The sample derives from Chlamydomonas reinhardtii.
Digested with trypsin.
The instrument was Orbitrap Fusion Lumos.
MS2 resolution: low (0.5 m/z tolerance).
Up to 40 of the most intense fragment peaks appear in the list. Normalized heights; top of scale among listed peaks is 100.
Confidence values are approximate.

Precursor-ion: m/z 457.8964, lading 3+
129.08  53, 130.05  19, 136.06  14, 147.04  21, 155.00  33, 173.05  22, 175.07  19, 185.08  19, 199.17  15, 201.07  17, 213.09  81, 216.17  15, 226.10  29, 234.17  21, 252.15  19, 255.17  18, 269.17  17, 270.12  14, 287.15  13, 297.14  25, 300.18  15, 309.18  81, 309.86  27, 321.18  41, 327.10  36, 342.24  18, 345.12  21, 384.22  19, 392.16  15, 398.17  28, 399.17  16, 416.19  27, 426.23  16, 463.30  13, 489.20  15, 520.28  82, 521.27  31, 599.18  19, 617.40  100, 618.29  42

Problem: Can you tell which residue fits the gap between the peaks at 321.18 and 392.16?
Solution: Observed difference: 70.98. Matching residue: alanine (A). Residue mass: 71.04.

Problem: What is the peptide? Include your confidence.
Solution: EASGVPDVPGAASSK
Confidence: 99%
Close rivals: none in contention

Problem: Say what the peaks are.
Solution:
m/z 129.08: y1-H2O
m/z 147.04: y1
m/z 173.05: a2
m/z 201.07: b2
m/z 216.17: y2-H2O
m/z 234.17: y2
m/z 309.18: y7²⁺
m/z 321.18: y3
m/z 327.10: b4-H2O
m/z 345.12: b4
m/z 392.16: y4
m/z 416.19: y9²⁺ or a5
m/z 426.23: b5-H2O
m/z 463.30: y5
m/z 520.28: y6
m/z 521.27: y6 iso1
m/z 617.40: y7
m/z 618.29: y7 iso1

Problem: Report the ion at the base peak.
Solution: That's y7 at m/z 617.40, in other words the last 7 residues (PGAASSK), charge 1+.